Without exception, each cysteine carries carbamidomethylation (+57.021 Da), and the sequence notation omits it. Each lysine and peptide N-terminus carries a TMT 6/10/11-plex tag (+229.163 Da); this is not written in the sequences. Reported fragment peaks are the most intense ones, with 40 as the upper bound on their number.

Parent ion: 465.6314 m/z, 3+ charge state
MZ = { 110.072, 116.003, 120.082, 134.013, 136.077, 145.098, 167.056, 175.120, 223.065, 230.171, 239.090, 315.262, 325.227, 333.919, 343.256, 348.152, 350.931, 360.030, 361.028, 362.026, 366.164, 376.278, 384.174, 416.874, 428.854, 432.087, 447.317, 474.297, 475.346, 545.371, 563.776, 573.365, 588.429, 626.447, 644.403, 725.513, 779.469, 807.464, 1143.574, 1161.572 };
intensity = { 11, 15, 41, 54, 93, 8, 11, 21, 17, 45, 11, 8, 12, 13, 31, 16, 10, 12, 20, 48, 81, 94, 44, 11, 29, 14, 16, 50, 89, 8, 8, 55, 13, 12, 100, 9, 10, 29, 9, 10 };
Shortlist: {"LMVAYLVK": "99%"}
Modifications: only the fixed ones
Explained intensity: 53%
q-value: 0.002
From protein: ABC-type transporter, periplasmic component: PAAT family (H16_A0772, Q0KDK2)
Organism: Cupriavidus necator
Identified fragments: 136.077: immonium Y, 230.171: tag ion, 315.262: a1, 343.256: b1, 376.278: y1, 474.297: b2, 475.346: y2, 545.371: a3, 573.365: b3, 588.429: y3, 644.403: b4, 779.469: a5, 807.464: b5

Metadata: Origin (species): Cupriavidus necator H16. Sample details: strain: H16; material: cells. Proteins were cut into peptides with trypsin. The instrument in this experiment was Q Exactive. Fragments with a clear isotope pattern were recalculated as singly charged ions.